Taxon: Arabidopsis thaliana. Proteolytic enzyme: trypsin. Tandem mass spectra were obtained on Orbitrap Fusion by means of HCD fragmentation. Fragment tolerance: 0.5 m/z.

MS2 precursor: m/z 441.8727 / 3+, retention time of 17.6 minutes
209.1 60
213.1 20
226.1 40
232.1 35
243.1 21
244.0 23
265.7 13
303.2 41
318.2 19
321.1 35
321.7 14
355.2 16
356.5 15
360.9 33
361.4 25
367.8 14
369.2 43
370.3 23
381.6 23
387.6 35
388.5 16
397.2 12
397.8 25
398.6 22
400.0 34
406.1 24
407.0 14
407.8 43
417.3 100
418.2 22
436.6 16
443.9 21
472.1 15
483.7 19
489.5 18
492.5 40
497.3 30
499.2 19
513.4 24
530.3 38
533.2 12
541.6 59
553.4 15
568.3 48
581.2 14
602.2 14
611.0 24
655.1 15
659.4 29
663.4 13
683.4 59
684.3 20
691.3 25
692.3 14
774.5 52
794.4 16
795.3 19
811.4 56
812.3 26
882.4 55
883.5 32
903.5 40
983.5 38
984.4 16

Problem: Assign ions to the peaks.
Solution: 232.1 y2, 369.2 y3, 497.3 y4, 568.3 y5, 683.4 y6, 811.4 y7, 406.1 y7^2, 882.4 y8, 983.5 y9, 492.5 y9^2, 360.9 y10^3, 244.0 b3, 513.4 b6, 321.1 b7^2, 794.4 y7-NH3, 226.1 b3-H2O, 684.3 y6 iso1, 812.3 y7 iso1, 883.5 y8 iso1, 984.4 y9 iso1

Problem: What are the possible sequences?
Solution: GADPTAQDAQHGR - high